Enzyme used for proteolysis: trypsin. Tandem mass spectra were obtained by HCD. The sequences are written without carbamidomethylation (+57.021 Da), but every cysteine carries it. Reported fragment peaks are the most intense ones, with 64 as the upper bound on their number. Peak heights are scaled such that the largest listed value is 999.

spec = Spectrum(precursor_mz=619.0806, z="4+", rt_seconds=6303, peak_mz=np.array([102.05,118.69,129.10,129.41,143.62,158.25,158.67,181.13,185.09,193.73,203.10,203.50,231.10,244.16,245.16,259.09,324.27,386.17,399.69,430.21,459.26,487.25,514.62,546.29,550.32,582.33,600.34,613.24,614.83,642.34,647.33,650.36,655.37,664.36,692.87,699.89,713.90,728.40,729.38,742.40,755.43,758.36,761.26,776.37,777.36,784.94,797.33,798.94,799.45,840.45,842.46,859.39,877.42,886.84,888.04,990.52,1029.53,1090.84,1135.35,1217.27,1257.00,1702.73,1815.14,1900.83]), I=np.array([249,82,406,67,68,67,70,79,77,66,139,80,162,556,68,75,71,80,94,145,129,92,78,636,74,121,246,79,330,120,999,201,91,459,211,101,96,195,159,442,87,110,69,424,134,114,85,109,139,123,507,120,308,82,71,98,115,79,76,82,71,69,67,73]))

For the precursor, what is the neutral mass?
That works out to 2472.293 Da: (m/z − 1.00728) × 4.

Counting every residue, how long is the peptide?
Peptide length = 22 residues.

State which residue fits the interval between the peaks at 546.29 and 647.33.
The two peaks differ by 101.04; this matches threonine (T), residue mass 101.05.

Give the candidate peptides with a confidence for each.
KEQTIEIKEEVVGLTETSSQPK
Match probability: 0.99
Runners-up: none close

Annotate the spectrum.
E immonium at 102.05; y1-H2O at 129.10; b3-NH3++ at 185.09; int(TE-CO) at 203.10; int(TE) at 231.10; y2 at 244.16; int(EE) at 259.09; y8-H2O++ at 430.21; y4 at 459.26; b4 at 487.25; y5 at 546.29; b5-H2O at 582.33; b5 at 600.34; b10++ at 614.83; y6 at 647.33; b11++ at 664.36; b12++ at 713.90; b6 at 729.38; b13++ at 742.40; y7-H2O at 758.36; y7 at 776.37; b14++ at 798.94; b14++ iso1 at 799.45; b7 at 842.46; y8 at 877.42; y9 at 990.52; y10-H2O at 1029.53

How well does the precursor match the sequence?
theoretical_mz=619.0813; error=-1.1 ppm.